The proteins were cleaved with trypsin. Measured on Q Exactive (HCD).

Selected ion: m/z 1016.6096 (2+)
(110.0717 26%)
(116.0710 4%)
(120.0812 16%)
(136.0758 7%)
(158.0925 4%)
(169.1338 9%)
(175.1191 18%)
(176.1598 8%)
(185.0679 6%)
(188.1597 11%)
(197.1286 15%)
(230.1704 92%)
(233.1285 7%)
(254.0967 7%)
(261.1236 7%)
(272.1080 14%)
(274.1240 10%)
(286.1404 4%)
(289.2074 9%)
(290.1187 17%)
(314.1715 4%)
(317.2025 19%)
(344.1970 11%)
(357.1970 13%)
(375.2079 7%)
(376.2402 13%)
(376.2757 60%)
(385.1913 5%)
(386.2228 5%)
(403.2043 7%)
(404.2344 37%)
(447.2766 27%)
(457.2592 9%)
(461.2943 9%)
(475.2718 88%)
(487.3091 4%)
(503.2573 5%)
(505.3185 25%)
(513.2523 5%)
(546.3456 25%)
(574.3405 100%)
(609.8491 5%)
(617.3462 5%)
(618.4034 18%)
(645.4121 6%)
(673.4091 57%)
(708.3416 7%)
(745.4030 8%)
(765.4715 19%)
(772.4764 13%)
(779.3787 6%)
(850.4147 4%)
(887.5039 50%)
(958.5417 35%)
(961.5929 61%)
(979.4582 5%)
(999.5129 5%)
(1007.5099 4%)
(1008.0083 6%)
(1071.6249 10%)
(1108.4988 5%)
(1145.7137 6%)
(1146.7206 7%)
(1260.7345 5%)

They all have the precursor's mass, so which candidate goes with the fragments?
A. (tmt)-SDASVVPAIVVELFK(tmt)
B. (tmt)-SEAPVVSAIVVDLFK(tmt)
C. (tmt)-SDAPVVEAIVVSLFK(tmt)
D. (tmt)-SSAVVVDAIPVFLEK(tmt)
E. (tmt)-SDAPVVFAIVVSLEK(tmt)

D = (tmt)-SSAVVVDAIPVFLEK(tmt). Matching b and y ions: 4 for A, 2 for B, 4 for C, 16 for D and 6 for E.

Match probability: 99%
Peak annotations: {"120.0812": "Imm-F", "169.1338": "int(PV-CO)", "197.1286": "int(PV)", "230.1704": "intact tag", "286.1404": "int(VDA)", "289.2074": "a1", "314.1715": "int(VVD)", "317.2025": "b1", "344.1970": "int(PVF)", "376.2402": "a2", "376.2757": "y1", "386.2228": "b2-H2O", "404.2344": "b2", "447.2766": "a3", "457.2592": "b3-H2O", "475.2718": "b3", "487.3091": "y2-H2O", "505.3185": "y2", "546.3456": "a4", "574.3405": "b4", "618.4034": "y3", "645.4121": "a5", "673.4091": "b5", "765.4715": "y4", "772.4764": "b6", "887.5039": "b7", "958.5417": "b8", "961.5929": "y6", "1071.6249": "b9", "1145.7137": "y8", "1146.7206": "y8 M+1", "1260.7345": "y9"}